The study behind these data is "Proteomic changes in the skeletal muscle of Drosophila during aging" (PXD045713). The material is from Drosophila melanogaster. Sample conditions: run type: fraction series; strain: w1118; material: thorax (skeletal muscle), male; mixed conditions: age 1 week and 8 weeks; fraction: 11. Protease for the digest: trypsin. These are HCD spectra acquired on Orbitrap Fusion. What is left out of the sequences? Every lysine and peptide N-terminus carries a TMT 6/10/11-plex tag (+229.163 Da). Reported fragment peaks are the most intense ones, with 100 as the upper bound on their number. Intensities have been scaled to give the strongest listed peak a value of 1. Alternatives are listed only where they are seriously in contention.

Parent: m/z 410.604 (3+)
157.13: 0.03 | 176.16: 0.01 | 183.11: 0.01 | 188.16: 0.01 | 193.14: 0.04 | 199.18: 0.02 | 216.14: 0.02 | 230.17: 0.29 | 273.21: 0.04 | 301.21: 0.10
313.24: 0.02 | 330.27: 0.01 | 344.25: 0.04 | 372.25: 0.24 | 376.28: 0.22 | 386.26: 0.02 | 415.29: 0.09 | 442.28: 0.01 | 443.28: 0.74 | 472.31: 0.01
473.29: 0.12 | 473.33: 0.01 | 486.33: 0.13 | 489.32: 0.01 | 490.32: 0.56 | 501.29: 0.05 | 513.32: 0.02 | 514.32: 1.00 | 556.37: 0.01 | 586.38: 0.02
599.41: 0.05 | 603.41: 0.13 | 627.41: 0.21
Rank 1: AAAALLNK
Confidence: 99%
Modifications: only the fixed ones
Calculated mass: 1228.7909 Da
Share of listed intensity explained: 93%
Bonds covered: 7 of 7
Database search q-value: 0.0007
Neutral mass: 1228.790 Da
Order not shown by the fragments: none
Peak annotations:
- intact tag, 230.17
- a1, 273.21
- b1, 301.21
- a2, 344.25
- b2, 372.25
- y1, 376.28
- a3, 415.29
- b3, 443.28
- y2-18, 472.31
- y2-17, 473.29
- a4, 486.33
- y2, 490.32
- b4, 514.32
- y3-17, 586.38
- a5, 599.41
- y3, 603.41
- b5, 627.41